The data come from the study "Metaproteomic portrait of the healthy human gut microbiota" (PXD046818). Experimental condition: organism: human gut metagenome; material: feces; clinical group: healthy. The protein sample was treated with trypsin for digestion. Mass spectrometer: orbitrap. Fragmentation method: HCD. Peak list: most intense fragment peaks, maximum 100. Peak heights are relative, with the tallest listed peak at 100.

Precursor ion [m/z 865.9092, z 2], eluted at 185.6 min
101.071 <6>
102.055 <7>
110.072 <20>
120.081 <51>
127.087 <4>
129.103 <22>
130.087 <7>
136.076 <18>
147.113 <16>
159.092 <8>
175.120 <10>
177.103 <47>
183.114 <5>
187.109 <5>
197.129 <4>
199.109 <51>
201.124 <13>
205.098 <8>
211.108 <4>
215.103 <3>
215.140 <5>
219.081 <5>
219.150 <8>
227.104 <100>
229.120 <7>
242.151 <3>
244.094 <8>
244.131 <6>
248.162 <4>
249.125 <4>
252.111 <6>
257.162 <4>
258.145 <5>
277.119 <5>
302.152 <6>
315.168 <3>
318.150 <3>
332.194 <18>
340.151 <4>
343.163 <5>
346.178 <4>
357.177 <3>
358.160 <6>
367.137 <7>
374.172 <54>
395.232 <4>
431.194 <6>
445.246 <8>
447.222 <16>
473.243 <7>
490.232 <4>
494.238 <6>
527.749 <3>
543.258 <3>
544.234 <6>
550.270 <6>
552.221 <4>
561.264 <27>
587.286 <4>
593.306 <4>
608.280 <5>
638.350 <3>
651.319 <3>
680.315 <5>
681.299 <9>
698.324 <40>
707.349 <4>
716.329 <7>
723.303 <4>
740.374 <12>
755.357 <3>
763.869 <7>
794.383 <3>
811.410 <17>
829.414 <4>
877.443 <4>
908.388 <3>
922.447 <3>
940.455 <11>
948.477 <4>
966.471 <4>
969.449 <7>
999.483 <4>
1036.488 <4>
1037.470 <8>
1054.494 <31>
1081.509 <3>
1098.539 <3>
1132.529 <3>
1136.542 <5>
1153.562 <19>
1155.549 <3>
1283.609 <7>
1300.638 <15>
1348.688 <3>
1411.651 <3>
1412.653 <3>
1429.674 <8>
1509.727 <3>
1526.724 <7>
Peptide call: GFPEFVNELHNN(deam)GQK - almost certain
Chemical formula: C77H111N21O25 | Matched intensity: 75% | Bond coverage: 12 of 14 | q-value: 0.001
Identified fragments: 227.104 = int PE, 374.172 = int FPE, 120.081 = imm F, 199.109 = int PE-CO, 177.103 = a2, 698.324 = y6, 1054.494 = y9, 561.264 = y5, 129.103 = y1-H2O, 110.072 = imm H, 1153.562 = y10, 332.194 = y3, 811.410 = y7, 147.113 = y1, 447.222 = y4, 1300.638 = y11, 940.455 = y8, 681.299 = y6-NH3, 1429.674 = y12, 1037.470 = y9-NH3, 244.094 = int NE, 205.098 = b2, 716.329 = int PEFVNE, 1526.724 = y13, 102.055 = imm E, 473.243 = int PEFV, 130.087 = y1-NH3, 1283.609 = y11-NH3, 763.869 = y13²⁺, 367.137 = int HNN(deam), 494.238 = int NELH, 101.071 = imm Q, 544.234 = y5-NH3, 302.152 = b3, 431.194 = b4, 252.111 = int HN, 1136.542 = y10-NH3, 343.163 = int VNE, 258.145 = y2-NH3, 277.119 = int EF, 249.125 = int EF-CO, 257.162 = y2-H2O, 490.232 = int EFVN, 587.286 = int PEFVN, 1036.488 = y9-H2O, 922.447 = y8-H2O, 1412.653 = y12-NH3, 755.357 = y13-NH3²⁺, 527.749 = y9²⁺, 357.177 = int NEL, 794.383 = y7-NH3, 315.168 = y3-NH3